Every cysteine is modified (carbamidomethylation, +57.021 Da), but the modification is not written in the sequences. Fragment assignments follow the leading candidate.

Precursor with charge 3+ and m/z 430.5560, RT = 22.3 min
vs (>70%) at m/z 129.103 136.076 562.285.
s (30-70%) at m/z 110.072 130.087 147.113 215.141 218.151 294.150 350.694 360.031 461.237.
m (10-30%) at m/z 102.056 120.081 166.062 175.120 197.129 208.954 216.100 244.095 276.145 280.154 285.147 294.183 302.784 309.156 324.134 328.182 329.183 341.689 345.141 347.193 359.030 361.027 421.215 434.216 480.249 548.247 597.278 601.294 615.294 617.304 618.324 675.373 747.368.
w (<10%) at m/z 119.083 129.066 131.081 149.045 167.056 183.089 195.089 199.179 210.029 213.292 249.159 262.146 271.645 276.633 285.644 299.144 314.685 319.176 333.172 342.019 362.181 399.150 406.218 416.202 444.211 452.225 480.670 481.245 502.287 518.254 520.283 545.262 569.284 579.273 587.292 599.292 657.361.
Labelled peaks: 102.056: immonium E, 110.072: immonium H, 129.103: y1-H2O, 130.087: y1-NH3, 136.076: immonium Y, 147.113: y1, 166.062: b1, 197.129: internal-LT-H2O, 215.141: internal-LT, 216.100: internal-TN, 218.151: y2, 244.095: internal-NE, 276.145: b2-H2O, 299.144: b5-H2O 2+, 329.183: y3-H2O, 333.172: b3-H2O, 345.141: internal-TNE, 347.193: y3, 434.216: b4-H2O, 444.211: y4-NH3, 452.225: b4, 461.237: y4, 545.262: y5-NH3, 562.285: y5, 587.292: a5, 597.278: b5-H2O, 615.294: b5, 657.361: y6-H2O, 675.373: y6
Top candidate: [Formyl]-HKGTYLTNEAK (high, 85%); else HK[Formyl]GTYLTNEAK (very low, 5%)
Too few site-determining ions to place the modification firmly.
Mods: formylation on the N-terminus
Monoisotopic mass: 1288.6412 Da
Error: +3.9 ppm
Backbone bonds with an ion: 8 of 10
Observed mass: 1288.646 Da
Order taken from the database: K2-T4

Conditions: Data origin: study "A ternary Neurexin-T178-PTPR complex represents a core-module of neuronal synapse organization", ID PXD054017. The study covers Mus musculus and Rattus norvegicus. The protein sample was treated with trypsin for digestion. Fragmentation was done with HCD.